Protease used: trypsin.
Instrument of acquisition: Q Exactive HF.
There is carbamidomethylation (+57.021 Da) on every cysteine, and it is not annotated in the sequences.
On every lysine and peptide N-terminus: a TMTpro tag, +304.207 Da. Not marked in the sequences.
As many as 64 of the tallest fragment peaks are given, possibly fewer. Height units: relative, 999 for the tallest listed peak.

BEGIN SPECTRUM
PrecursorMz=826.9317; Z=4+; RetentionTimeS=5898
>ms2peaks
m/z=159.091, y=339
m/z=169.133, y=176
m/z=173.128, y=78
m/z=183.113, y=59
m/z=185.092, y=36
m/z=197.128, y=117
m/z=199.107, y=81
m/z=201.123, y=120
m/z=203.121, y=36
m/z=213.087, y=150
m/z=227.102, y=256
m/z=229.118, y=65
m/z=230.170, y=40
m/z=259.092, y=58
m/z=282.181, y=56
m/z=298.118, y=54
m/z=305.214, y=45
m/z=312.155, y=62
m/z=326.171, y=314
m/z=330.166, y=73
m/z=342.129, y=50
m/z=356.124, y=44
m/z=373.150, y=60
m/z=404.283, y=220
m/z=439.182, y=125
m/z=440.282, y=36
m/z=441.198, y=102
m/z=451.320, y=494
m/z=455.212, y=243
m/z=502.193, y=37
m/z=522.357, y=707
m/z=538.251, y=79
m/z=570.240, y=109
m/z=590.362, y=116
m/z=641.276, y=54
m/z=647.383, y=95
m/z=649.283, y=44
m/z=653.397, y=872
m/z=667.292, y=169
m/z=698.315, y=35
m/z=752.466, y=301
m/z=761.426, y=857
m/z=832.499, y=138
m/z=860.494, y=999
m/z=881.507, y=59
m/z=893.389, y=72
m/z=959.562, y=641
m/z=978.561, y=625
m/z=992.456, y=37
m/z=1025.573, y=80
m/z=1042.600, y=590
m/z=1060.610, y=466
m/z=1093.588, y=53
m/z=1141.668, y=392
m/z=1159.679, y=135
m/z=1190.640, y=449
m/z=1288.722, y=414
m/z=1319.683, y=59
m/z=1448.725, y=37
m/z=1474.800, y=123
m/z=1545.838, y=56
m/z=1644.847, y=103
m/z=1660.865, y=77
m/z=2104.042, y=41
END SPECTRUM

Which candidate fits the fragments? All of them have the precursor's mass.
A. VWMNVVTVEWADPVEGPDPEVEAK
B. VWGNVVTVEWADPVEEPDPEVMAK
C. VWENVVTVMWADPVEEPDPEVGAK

Choose B, VWGNVVTVEWADPVEEPDPEVMAK. Compare the matched b and y ions: 4 for A, 23 for B and 4 for C.

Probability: 0.99
Assignments: 860.494 b5, 653.397 y3, 761.426 b4, 522.357 y2, 959.562 b6, 978.561 y6, 1042.600 b7-H2O, 451.320 y1, 1060.610 b7, 1190.640 y8, 1288.722 b9, 1141.668 b8-H2O, 159.091 Imm-W, 326.171 PVE internal, 752.466 y4, 227.102 EP internal, 455.212 PVEE internal, 404.283 b1, 169.133 PV-CO internal, 667.292 PVEEPD internal, 213.087 DP internal, 832.499 a5, 1159.679 b8, 439.182 EPDP internal, 1474.800 b10, 201.123 VT internal, 197.128 PV internal, 590.362 b2, 1644.847 y12, 441.198 DPVE internal, 647.383 b3, 199.107 EP-CO internal, 538.251 PDPEV internal, 173.128 VT-CO internal, 1660.865 b12, 330.166 TVE internal, 229.118 VE internal, 312.155 DPV internal, 373.150 WAD internal, 183.113 VT-H2O internal, 1319.683 y9, 881.507 y5, 259.092 EE internal, 1545.838 b11, 1093.588 y7, 342.129 EPD internal, 305.214 intact tag, 1448.725 y10, 502.193 EWAD internal, 185.092 DP-CO internal